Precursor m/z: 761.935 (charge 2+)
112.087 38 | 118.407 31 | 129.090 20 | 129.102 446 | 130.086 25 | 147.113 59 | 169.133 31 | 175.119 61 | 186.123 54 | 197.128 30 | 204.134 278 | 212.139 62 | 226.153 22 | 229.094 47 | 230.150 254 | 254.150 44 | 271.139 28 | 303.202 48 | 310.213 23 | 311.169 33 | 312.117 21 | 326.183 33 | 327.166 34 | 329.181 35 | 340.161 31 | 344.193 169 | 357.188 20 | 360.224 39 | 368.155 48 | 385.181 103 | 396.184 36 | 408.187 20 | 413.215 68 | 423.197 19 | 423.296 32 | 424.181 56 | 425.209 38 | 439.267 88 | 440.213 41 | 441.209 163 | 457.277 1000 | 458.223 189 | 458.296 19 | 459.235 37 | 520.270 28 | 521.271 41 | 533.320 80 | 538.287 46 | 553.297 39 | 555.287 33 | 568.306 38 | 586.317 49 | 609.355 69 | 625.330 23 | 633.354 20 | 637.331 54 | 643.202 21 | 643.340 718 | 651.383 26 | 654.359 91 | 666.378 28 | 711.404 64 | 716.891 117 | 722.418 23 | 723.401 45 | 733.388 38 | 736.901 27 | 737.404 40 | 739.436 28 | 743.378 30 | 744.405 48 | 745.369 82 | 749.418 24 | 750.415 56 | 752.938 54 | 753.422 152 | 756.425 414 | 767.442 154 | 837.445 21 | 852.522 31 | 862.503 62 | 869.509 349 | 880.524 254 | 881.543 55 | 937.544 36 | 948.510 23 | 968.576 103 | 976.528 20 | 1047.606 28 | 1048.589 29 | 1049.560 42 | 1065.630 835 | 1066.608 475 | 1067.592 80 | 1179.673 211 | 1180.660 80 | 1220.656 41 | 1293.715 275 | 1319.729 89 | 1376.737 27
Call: TKNNPVLIGEPGVGK, very high, 99%
Share of listed intensity explained: 71%; Backbone bonds with an ion: 14 of 14; Neutral mass: 1521.855 Da; Residues the ladder does not order: none
Peak assignments: y1+ (147.113); y2+ (204.134); y3+ (303.202); y4+ (360.224); y5+ (457.277); y6+ (586.317); y7+ (643.340); y8+ (756.425); y9+ (869.509); y10+ (968.576); y11+ (1065.630); y11++ (533.320); y12+ (1179.673); y13+ (1293.715); y14++ (711.404); b2+ (230.150); b3+ (344.193); b5+ (555.287); b6+ (654.359); b7+ (767.442); b8+ (880.524); b9+ (937.544); b12+ (1220.656); b13+ (1319.729); y1-H2O+ (129.102); y1-NH3+ (130.086); y2-H2O+ (186.123); y6-H2O+ (568.306); y7-H2O+ (625.330); b2-H2O+ (212.139); b3-H2O+ (326.183); b3-NH3+ (327.166); b4-NH3+ (441.209); b6-NH3+ (637.331); b7-NH3+ (750.415); b10-NH3+ (1049.560); precursor-NH3++ (753.422); int. PV-CO (169.133); int. PV (197.128); int. NN (229.094); int. PGV (254.150); int. PVL (310.213); int. NPV (311.169); int. KNN (357.188); int. PVLI (423.296)

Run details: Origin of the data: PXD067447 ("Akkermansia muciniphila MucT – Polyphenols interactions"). The sample is from Akkermansia muciniphila ATCC BAA-835. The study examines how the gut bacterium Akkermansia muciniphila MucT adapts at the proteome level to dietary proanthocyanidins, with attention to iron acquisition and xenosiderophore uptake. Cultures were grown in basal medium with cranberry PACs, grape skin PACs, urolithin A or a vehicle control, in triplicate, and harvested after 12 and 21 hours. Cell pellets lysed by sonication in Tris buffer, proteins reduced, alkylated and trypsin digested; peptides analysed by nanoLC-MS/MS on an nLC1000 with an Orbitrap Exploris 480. Sample conditions: strain: MucT (ATCC BAA-835); material: cells; medium: basal medium; treatment: vehicle control; time: 12 h. Protein cleavage by trypsin. Precursors were fragmented using HCD; instrument: Orbitrap Exploris 480.